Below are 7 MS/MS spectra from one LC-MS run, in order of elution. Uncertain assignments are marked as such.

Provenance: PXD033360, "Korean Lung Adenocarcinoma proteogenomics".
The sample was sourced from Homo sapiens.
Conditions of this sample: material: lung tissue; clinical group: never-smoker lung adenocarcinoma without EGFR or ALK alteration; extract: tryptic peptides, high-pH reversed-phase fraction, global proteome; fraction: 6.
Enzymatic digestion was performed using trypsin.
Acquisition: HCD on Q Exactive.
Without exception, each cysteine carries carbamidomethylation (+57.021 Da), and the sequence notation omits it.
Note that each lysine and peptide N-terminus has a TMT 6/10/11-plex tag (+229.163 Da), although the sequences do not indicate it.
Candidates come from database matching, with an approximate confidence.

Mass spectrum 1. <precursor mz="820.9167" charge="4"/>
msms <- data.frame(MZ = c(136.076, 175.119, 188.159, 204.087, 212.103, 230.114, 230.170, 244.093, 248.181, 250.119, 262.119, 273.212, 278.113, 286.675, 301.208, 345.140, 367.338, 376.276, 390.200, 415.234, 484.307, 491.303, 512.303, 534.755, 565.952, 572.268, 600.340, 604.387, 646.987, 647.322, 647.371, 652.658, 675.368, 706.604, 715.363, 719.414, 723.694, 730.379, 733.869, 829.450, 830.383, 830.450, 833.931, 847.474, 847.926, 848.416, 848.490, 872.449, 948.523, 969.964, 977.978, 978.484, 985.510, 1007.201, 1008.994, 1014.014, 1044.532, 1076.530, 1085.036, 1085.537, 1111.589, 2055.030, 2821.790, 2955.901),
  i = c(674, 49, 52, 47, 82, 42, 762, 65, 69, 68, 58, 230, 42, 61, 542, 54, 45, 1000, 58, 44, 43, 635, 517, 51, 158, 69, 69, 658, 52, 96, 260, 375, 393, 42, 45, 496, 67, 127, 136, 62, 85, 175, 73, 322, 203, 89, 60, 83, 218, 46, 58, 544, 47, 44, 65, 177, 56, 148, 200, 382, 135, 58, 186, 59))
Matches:
1. APNYPTEGNHRVEFNVNYTQDLDK isolated at M+1 [99%]
Modifications: only the fixed ones; Calculated monoisotopic mass: 3278.6362 Da
Ion assignments:
136.076  imm(Y)
212.103  PN internal
230.114  TQ internal
230.170  tag ion
244.093  QD internal
250.119  NY-CO internal
262.119  FN internal
273.212  a1
278.113  NY internal
301.208  b1
345.140  TQD internal
376.276  y1
415.234  y5-H2O 2+
484.307  a3
491.303  y2
512.303  b3
604.387  y3
647.371  a4
652.658  b15 3+
675.368  b4
719.414  y4
723.694  b17 3+
733.869  b11 2+
830.450  y5-NH3
847.474  y5
847.926  b13 2+
948.523  y6
969.964  b15-NH3 2+
978.484  b15 2+
985.510  y14 2+
1076.530  b17-NH3 2+
1085.036  b17 2+
1085.537  b17 2+ isotope
1111.589  y7
2055.030  b16

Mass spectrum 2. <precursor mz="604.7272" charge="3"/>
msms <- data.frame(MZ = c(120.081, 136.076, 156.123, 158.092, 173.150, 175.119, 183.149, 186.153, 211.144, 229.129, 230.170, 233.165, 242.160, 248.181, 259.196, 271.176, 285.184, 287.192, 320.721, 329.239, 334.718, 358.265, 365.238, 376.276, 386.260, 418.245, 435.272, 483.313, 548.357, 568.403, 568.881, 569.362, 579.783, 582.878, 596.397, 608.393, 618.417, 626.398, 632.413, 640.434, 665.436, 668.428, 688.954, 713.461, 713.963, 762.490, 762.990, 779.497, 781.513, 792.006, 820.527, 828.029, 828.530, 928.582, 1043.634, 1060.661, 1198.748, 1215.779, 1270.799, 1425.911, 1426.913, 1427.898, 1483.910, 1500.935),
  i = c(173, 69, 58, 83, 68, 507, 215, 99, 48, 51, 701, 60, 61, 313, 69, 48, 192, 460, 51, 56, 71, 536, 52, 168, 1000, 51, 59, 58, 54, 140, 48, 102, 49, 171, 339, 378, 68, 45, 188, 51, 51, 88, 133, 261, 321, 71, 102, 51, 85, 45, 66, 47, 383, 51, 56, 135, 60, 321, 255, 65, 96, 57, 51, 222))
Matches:
1. GVPIPNKVIFIR isolated at M+1 [99%]
Modifications: only the fixed ones; Calculated monoisotopic mass: 1810.1599 Da
Ion assignments:
120.081  imm(F)
158.092  y1-NH3
175.119  y1
183.149  PI-CO internal
211.144  PI internal
230.170  tag ion
259.196  a1
271.176  y2-NH3
287.192  b1
358.265  a2
386.260  b2
418.245  y3-NH3
435.272  y3
483.313  b3
548.357  y4
568.403  a4
569.362  PNK internal
582.878  b7 2+
596.397  b4
608.393  y8 2+
632.413  b8 2+
668.428  PNKV internal
688.954  b9 2+
713.461  y10 2+
713.963  y10 2+ isotope
762.490  b10 2+
762.990  y11 2+
779.497  PIPNK internal
781.513  PNKVI internal
928.582  PNKVIF internal
1198.748  y8-NH3
1215.779  y8
1425.911  y10
1426.913  y10 isotope

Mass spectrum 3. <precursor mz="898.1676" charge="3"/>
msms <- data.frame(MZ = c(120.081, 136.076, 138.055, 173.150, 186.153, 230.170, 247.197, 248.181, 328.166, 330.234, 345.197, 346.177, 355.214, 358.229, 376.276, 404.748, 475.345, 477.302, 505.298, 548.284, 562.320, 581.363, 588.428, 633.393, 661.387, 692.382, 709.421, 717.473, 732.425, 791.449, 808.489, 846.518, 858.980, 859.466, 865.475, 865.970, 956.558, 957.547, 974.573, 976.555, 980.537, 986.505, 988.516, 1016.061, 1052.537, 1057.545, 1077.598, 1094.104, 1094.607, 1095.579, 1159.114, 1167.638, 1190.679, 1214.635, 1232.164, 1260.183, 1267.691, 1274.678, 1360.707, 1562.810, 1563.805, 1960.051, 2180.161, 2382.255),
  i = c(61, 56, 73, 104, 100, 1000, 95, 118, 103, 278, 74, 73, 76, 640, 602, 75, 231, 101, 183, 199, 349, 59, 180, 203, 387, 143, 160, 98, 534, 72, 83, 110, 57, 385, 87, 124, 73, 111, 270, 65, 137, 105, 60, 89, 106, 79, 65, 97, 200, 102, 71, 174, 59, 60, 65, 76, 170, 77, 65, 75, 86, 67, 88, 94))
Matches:
1. QFGVAPFTIARNADQEELVK isolated at M+1 [99%]
Modifications: only the fixed ones; Calculated monoisotopic mass: 2690.4797 Da
Ion assignments:
120.081  imm(F)
230.170  tag ion
328.166  PFT-H2O internal
330.234  a1
346.177  PFT internal
358.229  b1
376.276  y1
475.345  y2
477.302  a2
505.298  b2
562.320  b3
588.428  y3
633.393  a4
661.387  b4
717.473  y4
732.425  b5
846.518  y5
859.466  b14 2+
956.558  y6-H2O
957.547  y6-NH3
974.573  y6
976.555  b7
980.537  y15 2+
1016.061  y16 2+
1052.537  b17 2+
1077.598  b8
1094.104  y18 2+
1094.607  y18 2+ isotope
1159.114  y19-NH3 2+
1167.638  y19 2+
1190.679  b9
1274.678  y9

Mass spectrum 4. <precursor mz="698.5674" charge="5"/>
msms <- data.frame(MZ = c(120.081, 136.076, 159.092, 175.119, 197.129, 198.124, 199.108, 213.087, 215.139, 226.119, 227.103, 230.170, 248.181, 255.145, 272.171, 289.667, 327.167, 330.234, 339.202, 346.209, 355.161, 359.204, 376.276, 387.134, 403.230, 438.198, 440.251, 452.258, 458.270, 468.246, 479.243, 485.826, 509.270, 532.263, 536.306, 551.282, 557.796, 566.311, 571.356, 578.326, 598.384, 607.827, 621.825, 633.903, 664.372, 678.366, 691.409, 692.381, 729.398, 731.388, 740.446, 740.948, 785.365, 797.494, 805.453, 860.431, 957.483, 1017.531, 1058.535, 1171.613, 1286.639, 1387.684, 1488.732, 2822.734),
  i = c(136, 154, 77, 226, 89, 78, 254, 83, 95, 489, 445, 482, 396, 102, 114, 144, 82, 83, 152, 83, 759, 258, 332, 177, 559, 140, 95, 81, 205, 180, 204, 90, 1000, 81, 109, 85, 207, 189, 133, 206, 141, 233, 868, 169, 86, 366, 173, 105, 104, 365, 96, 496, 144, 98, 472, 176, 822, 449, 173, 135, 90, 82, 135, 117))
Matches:
1. M(ox)QHLNPDPQLIPEQITTDITPECLVSPR isolated at M+1 [75%]
2. none of these [25%]
Ion assignments:
175.119  y1
230.170  tag ion
255.145  y2-NH3
272.171  y2
339.202  PQL internal
355.161  PEQ internal
359.204  y3
387.134  PEC internal
438.198  PDPQ internal
458.270  y4
468.246  IPEQ internal
479.243  y8 2+
532.263  b7-H2O 2+
551.282  PDPQL internal
571.356  y5
578.326  b3-CH4SO
691.409  b4-CH4SO
731.388  y6
805.453  b5-CH4SO
860.431  y7
957.483  y8
1017.531  b7-CH4SO
1058.535  y9
1171.613  y10
1286.639  y11
1387.684  y12
1488.732  y13

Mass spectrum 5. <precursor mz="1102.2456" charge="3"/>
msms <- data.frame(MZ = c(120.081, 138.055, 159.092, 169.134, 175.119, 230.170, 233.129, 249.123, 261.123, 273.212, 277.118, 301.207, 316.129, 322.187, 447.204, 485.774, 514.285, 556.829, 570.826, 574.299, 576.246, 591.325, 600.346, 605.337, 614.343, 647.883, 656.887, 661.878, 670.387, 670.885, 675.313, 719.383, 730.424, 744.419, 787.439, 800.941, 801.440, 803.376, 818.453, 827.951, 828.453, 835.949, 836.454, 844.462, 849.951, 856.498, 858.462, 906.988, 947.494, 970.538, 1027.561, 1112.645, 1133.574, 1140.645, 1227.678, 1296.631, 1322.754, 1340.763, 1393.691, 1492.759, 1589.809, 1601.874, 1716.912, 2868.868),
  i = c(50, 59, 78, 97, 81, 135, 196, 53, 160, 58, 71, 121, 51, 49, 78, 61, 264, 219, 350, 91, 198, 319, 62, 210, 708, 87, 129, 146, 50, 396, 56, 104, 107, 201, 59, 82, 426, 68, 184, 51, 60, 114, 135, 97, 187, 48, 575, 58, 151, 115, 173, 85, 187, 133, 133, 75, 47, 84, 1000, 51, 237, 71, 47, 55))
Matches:
1. LHPHPQ(deam)SSLIPMM(ox)FSPPESLLASCILR [30%]
2. LHPHPQ(deam)SSLIPM(ox)MFSPPESLLASCILR [20%]
3. LHPHPQ(deam)SLSIPM(ox)MFSPPESLLASCILR [5%]
4. none of these [45%]
Ion assignments (best match):
120.081  imm(F)
175.119  y1
230.170  tag ion
514.285  b7 2+
605.337  b9-H2O 2+
614.343  b9 2+
661.878  b10-H2O 2+
670.885  b10 2+
1027.561  b7
1227.678  b9
1322.754  b10-H2O
1340.763  b10

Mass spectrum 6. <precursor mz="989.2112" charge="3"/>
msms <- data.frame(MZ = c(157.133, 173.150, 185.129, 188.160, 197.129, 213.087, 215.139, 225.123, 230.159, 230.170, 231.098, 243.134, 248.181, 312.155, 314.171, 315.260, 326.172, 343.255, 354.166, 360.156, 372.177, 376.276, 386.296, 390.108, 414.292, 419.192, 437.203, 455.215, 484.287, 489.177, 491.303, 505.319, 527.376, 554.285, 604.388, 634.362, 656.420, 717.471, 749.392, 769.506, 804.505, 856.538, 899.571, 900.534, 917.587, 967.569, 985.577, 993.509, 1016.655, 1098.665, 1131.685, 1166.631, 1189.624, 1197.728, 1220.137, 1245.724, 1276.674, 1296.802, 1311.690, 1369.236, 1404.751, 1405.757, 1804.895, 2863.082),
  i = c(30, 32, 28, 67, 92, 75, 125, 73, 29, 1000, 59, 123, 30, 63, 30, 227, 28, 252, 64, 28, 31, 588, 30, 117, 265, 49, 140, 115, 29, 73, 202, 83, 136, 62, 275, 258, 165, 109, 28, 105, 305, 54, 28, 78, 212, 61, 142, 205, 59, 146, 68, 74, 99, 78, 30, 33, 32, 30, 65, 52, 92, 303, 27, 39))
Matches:
1. IALELSELVVYCRPVPFDEEK isolated at M+1 [99%]
Modifications: only the fixed ones; Calculated monoisotopic mass: 2963.6084 Da
Ion assignments:
230.170  tag ion
314.171  ALE internal
315.260  a1
343.255  b1
360.156  PFD internal
376.276  y1
386.296  a2
414.292  b2
505.319  y2
527.376  b3
634.362  y3
656.420  b4
749.392  y4
769.506  b5
856.538  b6
967.569  b7-H2O
985.577  b7
993.509  y6
1098.665  b8
1189.624  y8
1197.728  b9
1296.802  b10
1311.690  y20 2+

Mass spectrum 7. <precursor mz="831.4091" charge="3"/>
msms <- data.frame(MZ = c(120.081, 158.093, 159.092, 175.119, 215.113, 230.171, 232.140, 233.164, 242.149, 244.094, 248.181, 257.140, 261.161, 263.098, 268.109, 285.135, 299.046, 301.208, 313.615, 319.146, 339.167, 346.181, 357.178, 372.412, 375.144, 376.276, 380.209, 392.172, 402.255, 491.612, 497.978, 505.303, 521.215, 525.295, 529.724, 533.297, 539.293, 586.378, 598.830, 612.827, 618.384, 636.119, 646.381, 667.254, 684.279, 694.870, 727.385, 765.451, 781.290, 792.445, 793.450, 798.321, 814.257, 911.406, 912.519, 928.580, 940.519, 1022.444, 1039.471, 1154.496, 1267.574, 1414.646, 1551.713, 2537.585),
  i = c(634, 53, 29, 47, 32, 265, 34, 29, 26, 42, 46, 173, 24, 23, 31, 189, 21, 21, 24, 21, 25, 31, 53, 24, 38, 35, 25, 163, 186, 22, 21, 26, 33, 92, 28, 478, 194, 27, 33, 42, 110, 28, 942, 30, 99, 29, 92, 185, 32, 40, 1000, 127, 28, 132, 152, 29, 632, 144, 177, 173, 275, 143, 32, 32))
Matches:
1. ATMLFFHFLDQLNYECGR isolated at M+1 [99%]
Modifications: only the fixed ones; Calculated monoisotopic mass: 2490.2027 Da
Ion assignments:
120.081  imm(F)
158.093  y1-NH3
175.119  y1
215.113  y2-NH3
230.171  tag ion
232.140  y2
233.164  LF-CO internal
242.149  QL internal
244.094  DQ internal
257.140  FH-CO internal
261.161  LF internal
285.135  FH internal
301.208  b1
346.181  TML internal
357.178  LDQ internal
375.144  y3-NH3
392.172  y3
402.255  b2
505.303  a3
521.215  y4
533.297  b3
539.293  b7 2+
612.827  b8 2+
618.384  a4
646.381  b4
667.254  y5-NH3
684.279  y5
765.451  a5
781.290  y6-NH3
793.450  b5
798.321  y6
911.406  y7
912.519  a6
940.519  b6
1022.444  y8-NH3
1039.471  y8
1154.496  y9
1267.574  y10
1414.646  y11
1551.713  y12